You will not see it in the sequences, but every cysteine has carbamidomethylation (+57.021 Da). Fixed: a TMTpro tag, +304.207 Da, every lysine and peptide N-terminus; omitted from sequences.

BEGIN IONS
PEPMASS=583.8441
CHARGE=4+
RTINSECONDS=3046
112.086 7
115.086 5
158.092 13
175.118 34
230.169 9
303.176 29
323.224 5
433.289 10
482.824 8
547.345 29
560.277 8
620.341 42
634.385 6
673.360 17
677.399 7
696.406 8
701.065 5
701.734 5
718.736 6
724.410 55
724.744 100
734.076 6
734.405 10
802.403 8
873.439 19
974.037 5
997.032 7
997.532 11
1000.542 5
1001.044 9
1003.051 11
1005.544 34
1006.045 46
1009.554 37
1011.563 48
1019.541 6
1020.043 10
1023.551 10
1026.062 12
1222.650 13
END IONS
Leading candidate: QKVEPLRAELQEGAR
Estimated confidence: secure, 99%
Lower-ranked matches: none
PTMs: only the fixed ones
Molecular formula: C89[13C]14H176N26[15N]4O30
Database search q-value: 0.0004
Source protein: Apolipoprotein A-I (APOA1, P02647)
Protein's organism: Homo sapiens
Precursor neutral mass: 2331.347 Da
Residues the ladder does not order: Q1-K2, P5-R7
Identified fragments:
| m/z | ion |
|---|---|
| 175.12 | y(1)+ |
| 303.18 | y(3)+ |
| 560.28 | y(5)+ |
| 673.36 | y(6)+ |
| 802.40 | y(7)+ |
| 873.44 | y(8)+ |
| 620.34 | y(11)++ |
| 433.29 | b(2)++ |
| 482.82 | b(3)++ |
| 547.35 | b(4)++ |
| 634.39 | b(11)+++ |
| 677.40 | b(12)+++ |
| 696.41 | b(13)+++ |
| 158.09 | y(1)-NH3+ |
| 1222.65 | y(11)-NH3+ |
| 112.09 | immonium R-NH3 |

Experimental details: Organism: Homo sapiens. The protease used was trypsin. MS instrument: Orbitrap Exploris 480 | fragmentation: HCD.